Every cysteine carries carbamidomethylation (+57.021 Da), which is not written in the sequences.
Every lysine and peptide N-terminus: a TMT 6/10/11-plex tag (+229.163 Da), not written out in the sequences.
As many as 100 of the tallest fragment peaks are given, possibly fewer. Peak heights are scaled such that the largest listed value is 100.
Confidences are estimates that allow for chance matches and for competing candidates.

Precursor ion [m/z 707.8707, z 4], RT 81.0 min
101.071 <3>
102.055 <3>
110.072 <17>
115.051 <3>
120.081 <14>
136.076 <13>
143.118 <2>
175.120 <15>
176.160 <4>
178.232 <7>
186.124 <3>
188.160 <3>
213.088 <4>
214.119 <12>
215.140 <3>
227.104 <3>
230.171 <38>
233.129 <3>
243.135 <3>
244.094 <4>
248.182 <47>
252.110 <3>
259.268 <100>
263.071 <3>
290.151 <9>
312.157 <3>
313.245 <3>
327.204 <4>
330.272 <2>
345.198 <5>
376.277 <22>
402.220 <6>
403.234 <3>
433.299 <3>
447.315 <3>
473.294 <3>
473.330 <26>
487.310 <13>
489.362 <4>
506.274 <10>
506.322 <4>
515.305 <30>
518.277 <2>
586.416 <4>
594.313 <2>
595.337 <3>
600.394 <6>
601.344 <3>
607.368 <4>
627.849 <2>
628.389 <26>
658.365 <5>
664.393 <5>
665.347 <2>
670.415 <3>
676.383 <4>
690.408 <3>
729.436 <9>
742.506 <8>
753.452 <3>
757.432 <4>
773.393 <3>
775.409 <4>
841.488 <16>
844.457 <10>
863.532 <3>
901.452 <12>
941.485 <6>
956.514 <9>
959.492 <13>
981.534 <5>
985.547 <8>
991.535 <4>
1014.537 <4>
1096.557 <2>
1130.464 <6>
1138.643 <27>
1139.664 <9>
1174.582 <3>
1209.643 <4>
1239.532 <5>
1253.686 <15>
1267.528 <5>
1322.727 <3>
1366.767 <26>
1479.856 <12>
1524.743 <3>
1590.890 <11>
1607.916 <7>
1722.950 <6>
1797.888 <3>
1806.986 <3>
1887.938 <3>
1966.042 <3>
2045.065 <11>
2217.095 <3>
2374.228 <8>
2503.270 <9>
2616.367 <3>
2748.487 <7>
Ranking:
- N[+0.9840]GLLTDDM[+15.9949]DQLLDFQKPYAR - 99%
PTMs: deamidation on N1 and oxidation on M8
Formula: C119[13C]8H200N28[15N]2O40S
Theoretical neutral mass: 2827.4468 Da
Precursor mass error: +2.4 ppm
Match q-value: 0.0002
Stretches of unproven order: D13-Q15, P17-A19
Ions assigned:
- 101.071: Q immonium
- 120.081: F immonium
- 136.076: Y immonium
- 175.120: y(1)
- 230.171: whole tag
- 345.198: b(1)
- 402.220: b(2)
- 487.310: a(3)
- 506.274: y(4)
- 515.305: b(3)
- 600.394: a(4)
- 628.389: b(4)
- 729.436: b(5)
- 844.457: b(6)
- 863.532: y(5)
- 941.485: b(7)-H2O
- 959.492: b(7)
- 1253.686: y(8)
- 1366.767: y(9)
- 1479.856: y(10)
- 1590.890: y(11)-NH3
- 1607.916: y(11)
- 1722.950: y(12)

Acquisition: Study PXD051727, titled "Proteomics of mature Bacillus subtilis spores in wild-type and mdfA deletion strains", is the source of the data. In terms of species, the sample is from Bacillus subtilis PY79. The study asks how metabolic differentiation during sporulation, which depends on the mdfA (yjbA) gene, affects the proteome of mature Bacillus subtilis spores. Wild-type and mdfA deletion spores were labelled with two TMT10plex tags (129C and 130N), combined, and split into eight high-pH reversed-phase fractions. Experimental condition: strain: PY79; material: mature spores; extract: high pH reversed-phase peptide fraction; fraction: 4. Digestion: trypsin. The mass spectrometer used for acquisition was Orbitrap Fusion.